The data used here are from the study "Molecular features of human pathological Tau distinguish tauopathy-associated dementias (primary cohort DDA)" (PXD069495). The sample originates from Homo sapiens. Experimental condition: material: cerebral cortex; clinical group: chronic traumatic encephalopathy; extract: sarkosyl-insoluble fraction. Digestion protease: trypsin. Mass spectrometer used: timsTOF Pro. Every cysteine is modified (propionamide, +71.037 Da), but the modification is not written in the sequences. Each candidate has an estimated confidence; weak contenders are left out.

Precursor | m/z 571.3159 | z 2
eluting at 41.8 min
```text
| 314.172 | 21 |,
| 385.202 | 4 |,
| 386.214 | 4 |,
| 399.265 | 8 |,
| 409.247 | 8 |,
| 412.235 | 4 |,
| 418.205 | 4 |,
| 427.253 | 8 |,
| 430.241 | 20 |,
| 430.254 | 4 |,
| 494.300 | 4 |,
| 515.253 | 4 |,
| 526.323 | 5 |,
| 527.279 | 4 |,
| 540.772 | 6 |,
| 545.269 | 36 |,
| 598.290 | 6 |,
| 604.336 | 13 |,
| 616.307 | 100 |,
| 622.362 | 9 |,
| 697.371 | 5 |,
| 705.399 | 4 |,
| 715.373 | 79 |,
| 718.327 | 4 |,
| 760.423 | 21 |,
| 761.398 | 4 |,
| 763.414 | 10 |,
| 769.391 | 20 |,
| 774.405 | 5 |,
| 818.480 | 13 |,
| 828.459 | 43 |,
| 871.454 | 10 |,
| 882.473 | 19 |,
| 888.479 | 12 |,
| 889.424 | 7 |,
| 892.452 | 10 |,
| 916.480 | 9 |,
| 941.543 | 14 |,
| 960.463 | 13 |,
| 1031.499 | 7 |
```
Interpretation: EALLVAN[Deamidated]GTPR
Reliability: secure, 99%
Mods: deamidation on N7
Formula: C49H84N14O17
Mass error: +2.9 ppm
Matched intensity: 60%
Backbone bonds with an ion: 6 of 10
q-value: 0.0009
Species: Homo sapiens
Assignments: 314.17 = b3+, 409.25 = b4-H2O+, 412.24 = y4-H2O+, 427.25 = b4+, 430.24 = y4+, 526.32 = b5+, 545.27 = y5+, 598.29 = y6-H2O+, 616.31 = y6+, 697.37 = y7-H2O+, 715.37 = y7+, 828.46 = y8+, 941.54 = y9+